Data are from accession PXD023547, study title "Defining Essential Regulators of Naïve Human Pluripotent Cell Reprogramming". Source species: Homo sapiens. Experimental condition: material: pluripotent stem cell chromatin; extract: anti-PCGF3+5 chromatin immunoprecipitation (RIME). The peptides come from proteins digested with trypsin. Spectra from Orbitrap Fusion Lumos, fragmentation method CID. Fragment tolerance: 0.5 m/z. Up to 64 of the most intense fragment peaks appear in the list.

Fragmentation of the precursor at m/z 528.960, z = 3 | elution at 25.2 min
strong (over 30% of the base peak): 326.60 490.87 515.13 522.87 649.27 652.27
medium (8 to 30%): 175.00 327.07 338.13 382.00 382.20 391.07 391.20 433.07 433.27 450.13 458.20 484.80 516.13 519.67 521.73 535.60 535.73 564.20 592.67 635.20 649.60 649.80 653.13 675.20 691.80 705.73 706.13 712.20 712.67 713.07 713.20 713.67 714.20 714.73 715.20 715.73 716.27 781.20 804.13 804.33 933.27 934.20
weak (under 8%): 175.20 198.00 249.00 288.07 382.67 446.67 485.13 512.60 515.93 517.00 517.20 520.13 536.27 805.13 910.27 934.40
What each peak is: y1 175.00 | y2 288.07 | y5 515.13 | y6 652.27 | y6 2+ 326.60 | y7 781.20 | y7 2+ 391.20 | y8 910.27 | b2 433.07 | b3 675.20 | b3 2+ 338.13 | b4 804.33 | b5 933.27 | b6 2+ 535.73 | b7 2+ 564.20 | b8 2+ 592.67 | b9 2+ 649.27 | b10 2+ 705.73 | y5-H2O 2+ 249.00 | y6-NH3 635.20 | y8-H2O 2+ 446.67 | y4 or b5-H2O 2+ 458.20 | precursor-H2O 3+ 522.87 | y6 13C 653.13 | b5 13C 934.20
Sequences that fit:
1. [TMTpro]-GAK[Glutaryl]EEHGGLIR (0.90)
Chemical formula: C62[13C]7H114N18[15N]2O22
Calculated monoisotopic mass: 1583.8592 Da
Protein: Splicing factor U2AF 65 kDa subunit (U2AF2, P26368)
Precursor neutral mass: 1583.858 Da
Residues whose order the peaks leave open: G1-A2